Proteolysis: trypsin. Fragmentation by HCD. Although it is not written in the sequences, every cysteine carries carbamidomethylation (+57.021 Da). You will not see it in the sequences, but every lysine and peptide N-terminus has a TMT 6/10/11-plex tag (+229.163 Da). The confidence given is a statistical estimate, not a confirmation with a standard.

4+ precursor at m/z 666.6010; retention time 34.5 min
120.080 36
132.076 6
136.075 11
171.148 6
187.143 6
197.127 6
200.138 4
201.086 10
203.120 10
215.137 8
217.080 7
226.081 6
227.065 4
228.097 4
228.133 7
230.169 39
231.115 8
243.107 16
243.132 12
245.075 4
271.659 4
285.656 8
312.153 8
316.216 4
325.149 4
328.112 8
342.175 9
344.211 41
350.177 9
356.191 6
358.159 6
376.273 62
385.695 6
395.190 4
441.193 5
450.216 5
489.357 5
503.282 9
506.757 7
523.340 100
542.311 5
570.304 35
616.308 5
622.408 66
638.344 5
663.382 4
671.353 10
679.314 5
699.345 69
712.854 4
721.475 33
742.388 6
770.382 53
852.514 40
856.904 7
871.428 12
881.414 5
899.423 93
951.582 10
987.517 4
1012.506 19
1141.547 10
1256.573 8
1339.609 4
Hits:
* NPEEAELEDTLNQVMVVFK, 99%
Modified residues: only the fixed ones; Formula: C112[13C]8H193N25[15N]2O38S; Precursor error: -6.8 ppm; Bonds covered: 14 of 18
Marked peaks:
mz,ion
376.273,y1+ +K
523.340,y2+ +F
622.408,y3+ +V
721.475,y4+ +V
852.514,y5+ +M
951.582,y6+ +V
344.211,b1+ +N
570.304,b3+ +PE
699.345,b4+ +E
770.382,b5+ +A
899.423,b6+ +E
1012.506,b7+ +L
1141.547,b8+ +E
1256.573,b9+ +D
881.414,b6-H2O+
1339.609,b10-H2O+
316.216,a1+
542.311,a3+
671.353,a4+
742.388,a5+
871.428,a6+
187.143,TL-CO internal
197.127,TL-H2O internal
200.138,LN-CO internal
201.086,EA internal
203.120,VM-CO internal
215.137,TL internal
217.080,DT internal
227.065,ED-H2O internal
228.133,LN internal
231.115,VM internal
243.107,NQ internal
243.132,EL internal
245.075,ED internal
342.175,NQV internal
356.191,LNQ internal
358.159,LED internal
120.080,Imm-F
230.169,tag ion